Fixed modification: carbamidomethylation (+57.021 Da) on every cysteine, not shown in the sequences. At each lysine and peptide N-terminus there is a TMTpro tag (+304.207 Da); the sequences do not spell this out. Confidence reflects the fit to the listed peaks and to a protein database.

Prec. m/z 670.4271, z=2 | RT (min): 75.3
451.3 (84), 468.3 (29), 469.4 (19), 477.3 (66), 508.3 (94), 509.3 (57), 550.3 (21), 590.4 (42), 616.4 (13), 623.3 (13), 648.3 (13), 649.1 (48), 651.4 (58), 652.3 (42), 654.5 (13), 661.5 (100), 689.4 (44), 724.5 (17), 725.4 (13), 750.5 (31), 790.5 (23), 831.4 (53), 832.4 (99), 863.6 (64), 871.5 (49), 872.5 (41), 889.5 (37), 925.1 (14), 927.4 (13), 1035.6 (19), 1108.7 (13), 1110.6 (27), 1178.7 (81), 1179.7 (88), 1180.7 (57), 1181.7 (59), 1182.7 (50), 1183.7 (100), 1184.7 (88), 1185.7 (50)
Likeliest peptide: GDLVTVK, probability 98%
Modified residues: only the fixed ones | Chemical formula: C48[13C]14H108N10[15N]4O17 | Theoretical neutral mass: 1338.8368 Da | Mass error: +2.1 ppm | Matched intensity: 34% | Source protein: Regulator of G-protein signaling 6 (Rgs6, A0A8I6G3X7) | Observed mass: 1338.840 Da | Residues whose order the peaks leave open: G1-D2
Ion assignments:
ion	m/z
y1	451.3
b2	477.3
y2	550.3
b3	590.4
y3	651.4
precursor-H2O^2+	661.5
b4	689.4
y4	750.5
b5	790.5
y5	863.6
b6-H2O	871.5
b6	889.5

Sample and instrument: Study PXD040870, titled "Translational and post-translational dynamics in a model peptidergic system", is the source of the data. The sample is from Rattus norvegicus. Tissue lysed, trypsin digested, TMTpro 16-plex labelled and pooled; high pH reversed-phase fractionation (20 fractions) or TiO2/FeNTA phosphopeptide enrichment; nano-LC Orbitrap Fusion Lumos, SPS-MS3. Sample conditions: strain: Sprague Dawley; material: supraoptic nucleus (neuronal cell bodies); group: treatments mixed within TMT plex: control and 48 h water deprivation; fraction: 12. The proteins underwent trypsin digestion. Instrument: Orbitrap Fusion Lumos; fragmentation: CID. Fragments were measured at unit resolution, so match them within 0.5 m/z.